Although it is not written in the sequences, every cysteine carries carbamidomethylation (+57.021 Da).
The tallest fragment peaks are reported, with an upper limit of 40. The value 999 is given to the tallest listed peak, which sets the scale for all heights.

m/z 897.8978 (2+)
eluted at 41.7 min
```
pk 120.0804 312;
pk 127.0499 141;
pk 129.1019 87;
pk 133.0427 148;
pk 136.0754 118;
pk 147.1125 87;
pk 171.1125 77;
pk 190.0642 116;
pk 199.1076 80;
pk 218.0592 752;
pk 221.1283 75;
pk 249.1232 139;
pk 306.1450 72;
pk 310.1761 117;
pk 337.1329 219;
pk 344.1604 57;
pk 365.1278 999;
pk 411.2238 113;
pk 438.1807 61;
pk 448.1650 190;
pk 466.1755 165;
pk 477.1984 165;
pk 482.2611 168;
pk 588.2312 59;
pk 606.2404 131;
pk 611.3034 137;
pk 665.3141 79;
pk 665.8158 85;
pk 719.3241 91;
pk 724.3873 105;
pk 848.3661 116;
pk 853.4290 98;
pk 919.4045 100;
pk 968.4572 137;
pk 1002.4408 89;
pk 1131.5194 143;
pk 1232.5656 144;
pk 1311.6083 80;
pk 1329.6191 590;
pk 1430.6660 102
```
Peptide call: CGFTPTYDELEATYK
Conf.: 0.99
Also possible: none
Molecular formula: C80H115N17O28S | Mass error: -0.4 ppm | Backbone bonds with an ion: 13 of 14 | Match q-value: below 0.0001 | Measured neutral mass: 1793.781 Da
Ions assigned: 120.0804 -> imm F; 129.1019 -> y1-H2O; 133.0427 -> a1; 136.0754 -> imm Y; 147.1125 -> y1; 171.1125 -> int TP-CO; 190.0642 -> a2; 199.1076 -> int TP; 218.0592 -> b2; 221.1283 -> int FT-CO; 249.1232 -> int FT; 306.1450 -> int GFT; 310.1761 -> y2; 337.1329 -> a3; 365.1278 -> b3; 411.2238 -> y3; 438.1807 -> a4; 448.1650 -> b4-H2O; 466.1755 -> b4; 477.1984 -> int PTYD; 482.2611 -> y4; 606.2404 -> int PTYDE; 611.3034 -> y5; 665.3141 -> y11++; 665.8158 -> y11++ isotope; 719.3241 -> int PTYDEL; 724.3873 -> y6; 853.4290 -> y7; 968.4572 -> y8; 1131.5194 -> y9; 1232.5656 -> y10; 1311.6083 -> y11-H2O; 1329.6191 -> y11; 1430.6660 -> y12

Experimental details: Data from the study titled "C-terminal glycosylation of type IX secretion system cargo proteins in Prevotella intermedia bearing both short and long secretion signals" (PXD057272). The sample originates from Prevotella intermedia ATCC 25611 = DSM 20706. Conditions of this sample: strain: ATCC 25611; medium: brain-heart infusion and tryptic soy broth with hemin, vitamin K and cysteine; time: 24 h growth. Cleaved with trypsin. The data come from Orbitrap Fusion Lumos.